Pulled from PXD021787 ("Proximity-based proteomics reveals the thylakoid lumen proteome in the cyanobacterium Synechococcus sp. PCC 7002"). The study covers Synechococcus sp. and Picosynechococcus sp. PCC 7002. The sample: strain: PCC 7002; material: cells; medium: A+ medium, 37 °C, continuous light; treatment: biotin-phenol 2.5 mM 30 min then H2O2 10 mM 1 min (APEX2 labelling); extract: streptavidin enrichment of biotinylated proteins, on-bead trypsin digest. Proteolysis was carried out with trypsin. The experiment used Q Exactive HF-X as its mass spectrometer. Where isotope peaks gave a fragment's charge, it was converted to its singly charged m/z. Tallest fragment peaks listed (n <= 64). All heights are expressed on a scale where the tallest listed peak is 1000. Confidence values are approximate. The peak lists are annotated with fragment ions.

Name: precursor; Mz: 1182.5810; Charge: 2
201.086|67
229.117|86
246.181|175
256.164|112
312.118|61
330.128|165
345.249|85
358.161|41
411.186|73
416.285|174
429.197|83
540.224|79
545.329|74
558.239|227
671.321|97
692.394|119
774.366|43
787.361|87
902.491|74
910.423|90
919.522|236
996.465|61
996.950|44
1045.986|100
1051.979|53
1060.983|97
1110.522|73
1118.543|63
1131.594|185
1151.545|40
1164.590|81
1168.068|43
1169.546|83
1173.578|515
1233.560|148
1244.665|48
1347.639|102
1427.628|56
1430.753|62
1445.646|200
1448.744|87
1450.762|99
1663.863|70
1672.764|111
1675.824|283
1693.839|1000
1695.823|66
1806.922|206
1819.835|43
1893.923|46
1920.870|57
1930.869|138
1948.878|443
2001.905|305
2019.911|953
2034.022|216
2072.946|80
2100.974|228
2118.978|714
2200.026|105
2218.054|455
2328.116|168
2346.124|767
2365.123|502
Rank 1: unknown
Neutral mass: 2363.147 Da